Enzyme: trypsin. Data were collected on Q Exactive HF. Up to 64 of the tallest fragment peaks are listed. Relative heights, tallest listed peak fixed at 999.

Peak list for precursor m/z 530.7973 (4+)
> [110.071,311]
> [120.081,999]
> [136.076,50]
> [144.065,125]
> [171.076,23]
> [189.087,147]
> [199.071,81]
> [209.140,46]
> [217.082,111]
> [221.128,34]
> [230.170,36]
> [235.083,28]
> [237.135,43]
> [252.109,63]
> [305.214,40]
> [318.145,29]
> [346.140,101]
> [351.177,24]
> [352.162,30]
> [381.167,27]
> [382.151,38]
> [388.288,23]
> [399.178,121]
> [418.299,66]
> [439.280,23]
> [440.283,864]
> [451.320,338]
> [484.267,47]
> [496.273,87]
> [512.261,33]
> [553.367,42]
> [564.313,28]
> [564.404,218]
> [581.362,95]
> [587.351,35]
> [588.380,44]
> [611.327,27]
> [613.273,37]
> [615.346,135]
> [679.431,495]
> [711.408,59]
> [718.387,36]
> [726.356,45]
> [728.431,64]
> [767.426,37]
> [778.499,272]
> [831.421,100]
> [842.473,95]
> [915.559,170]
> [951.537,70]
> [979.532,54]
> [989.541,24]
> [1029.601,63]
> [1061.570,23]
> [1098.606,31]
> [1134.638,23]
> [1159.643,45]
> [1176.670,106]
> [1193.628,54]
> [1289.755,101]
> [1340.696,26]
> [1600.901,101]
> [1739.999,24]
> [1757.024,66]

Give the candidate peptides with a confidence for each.
(tmtpro)-DTFYIFNHVDIK(tmtpro)
ID confidence: 99%

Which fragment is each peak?
120.081 (imm F), 679.431 (y3), 451.320 (y1), 110.071 (imm H), 778.499 (y4), 564.404 (y2), 915.559 (y5), 399.178 (internal FNH), 1176.670 (y7), 1289.755 (y8), 831.421 (b4), 252.109 (internal NH), 1029.601 (y6), 136.076 (imm Y), 209.140 (internal HV-CO), 1159.643 (y7-NH3), 237.135 (internal HV), 305.214 (whole tag), 512.261 (internal IFNH), 352.162 (internal HVD), 351.177 (internal NHV)

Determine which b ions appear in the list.
b4.

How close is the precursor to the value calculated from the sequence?
The computed m/z is 530.7973; the error is therefore +0.1 ppm.

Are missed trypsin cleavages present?
Missed sites: 0.